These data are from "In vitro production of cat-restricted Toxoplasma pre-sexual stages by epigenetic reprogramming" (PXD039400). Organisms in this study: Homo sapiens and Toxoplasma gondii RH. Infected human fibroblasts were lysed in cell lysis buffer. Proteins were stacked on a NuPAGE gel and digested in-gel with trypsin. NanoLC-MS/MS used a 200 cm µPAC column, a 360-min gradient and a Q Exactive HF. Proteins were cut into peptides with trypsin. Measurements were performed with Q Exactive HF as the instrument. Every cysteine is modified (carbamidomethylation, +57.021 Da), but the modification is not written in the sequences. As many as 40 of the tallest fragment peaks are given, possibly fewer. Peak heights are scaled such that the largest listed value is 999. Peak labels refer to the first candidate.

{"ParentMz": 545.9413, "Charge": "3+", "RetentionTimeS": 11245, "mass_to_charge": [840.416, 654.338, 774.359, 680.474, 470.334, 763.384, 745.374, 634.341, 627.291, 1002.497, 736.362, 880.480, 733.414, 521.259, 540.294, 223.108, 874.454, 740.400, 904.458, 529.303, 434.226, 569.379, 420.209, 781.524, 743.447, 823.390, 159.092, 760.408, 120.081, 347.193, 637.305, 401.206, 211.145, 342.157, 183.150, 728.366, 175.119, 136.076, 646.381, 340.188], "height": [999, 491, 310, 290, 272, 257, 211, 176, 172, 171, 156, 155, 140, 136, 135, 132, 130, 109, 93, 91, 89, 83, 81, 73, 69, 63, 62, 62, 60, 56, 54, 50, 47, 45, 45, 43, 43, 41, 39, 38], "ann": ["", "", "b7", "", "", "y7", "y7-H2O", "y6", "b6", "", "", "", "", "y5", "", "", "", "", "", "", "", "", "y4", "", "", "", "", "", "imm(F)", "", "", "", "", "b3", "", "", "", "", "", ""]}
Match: GFHLGDFVELTSGEK (almost certain, 99%)
Formula: C74H110N18O24; Theoretical neutral mass: 1634.7940 Da; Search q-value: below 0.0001